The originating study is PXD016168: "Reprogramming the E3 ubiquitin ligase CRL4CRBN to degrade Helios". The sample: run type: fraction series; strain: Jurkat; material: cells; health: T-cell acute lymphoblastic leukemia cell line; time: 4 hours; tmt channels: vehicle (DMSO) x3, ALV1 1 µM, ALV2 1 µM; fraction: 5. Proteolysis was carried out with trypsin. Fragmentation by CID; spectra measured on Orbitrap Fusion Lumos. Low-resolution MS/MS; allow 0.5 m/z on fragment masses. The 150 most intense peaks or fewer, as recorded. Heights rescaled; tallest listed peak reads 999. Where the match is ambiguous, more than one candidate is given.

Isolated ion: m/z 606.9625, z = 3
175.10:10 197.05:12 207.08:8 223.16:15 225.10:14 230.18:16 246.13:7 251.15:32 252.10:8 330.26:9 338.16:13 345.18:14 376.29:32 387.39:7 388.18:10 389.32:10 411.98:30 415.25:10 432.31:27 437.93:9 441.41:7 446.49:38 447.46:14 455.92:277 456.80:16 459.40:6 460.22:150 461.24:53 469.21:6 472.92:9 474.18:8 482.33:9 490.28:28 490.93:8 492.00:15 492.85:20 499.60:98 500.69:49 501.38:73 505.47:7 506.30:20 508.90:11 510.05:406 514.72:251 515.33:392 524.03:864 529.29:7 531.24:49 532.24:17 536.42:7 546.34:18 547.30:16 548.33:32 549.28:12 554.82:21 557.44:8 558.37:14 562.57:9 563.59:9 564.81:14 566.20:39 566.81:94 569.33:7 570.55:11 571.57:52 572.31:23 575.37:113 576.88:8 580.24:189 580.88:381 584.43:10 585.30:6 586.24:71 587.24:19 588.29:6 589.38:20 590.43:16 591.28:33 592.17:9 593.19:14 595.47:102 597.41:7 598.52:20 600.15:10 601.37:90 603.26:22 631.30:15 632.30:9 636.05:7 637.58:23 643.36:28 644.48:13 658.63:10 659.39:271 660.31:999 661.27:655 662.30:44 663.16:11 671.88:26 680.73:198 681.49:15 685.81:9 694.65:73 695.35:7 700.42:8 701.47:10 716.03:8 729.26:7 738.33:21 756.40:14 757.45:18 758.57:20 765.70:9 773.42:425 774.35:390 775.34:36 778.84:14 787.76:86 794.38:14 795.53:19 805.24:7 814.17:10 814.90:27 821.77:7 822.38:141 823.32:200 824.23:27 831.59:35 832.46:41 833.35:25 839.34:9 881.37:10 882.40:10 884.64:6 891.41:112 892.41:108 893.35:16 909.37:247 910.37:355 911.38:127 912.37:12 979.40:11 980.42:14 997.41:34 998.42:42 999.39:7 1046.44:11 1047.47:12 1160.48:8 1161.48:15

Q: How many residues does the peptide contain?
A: Number of residues: 14.

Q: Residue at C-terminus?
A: R, arginine.

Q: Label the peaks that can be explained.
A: y5 (603.26), y6 (660.31), y7 (773.42), y8 (910.37), y8^2 (455.92), y9 (997.41), y9^2 (499.60), y10^2 (580.88), y12^2 (680.73), b2 (460.22), b3 (531.24), b4 (659.39), b5 (822.38), b6 (909.37), b7^2 (524.03), b8^2 (580.24), b12^2 (787.76), b13^2 (823.32), y5-NH3 (586.24), y6-NH3 (643.36), y9-H2O^2 (490.28), b6-H2O (891.41), b7-H2O^2 (514.72), b2 M+1 (461.24), b3 M+1 (532.24), y5-NH3 M+1 (587.24), y6-NH3 M+1 (644.48), y8 M+1 (911.38)

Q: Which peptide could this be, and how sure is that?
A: (+229.16)-DDAQYSHLGGNWAR [high]

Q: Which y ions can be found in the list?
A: y5, y6, y7, y8, y9, y10 and y12.

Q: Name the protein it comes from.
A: T-cell surface glycoprotein CD3 delta chain (CD3D, P04234), residues 156 to 169.

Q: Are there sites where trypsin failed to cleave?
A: Zero.

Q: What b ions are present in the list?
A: b2, b3, b4, b5, b6, b7, b8, b12 and b13.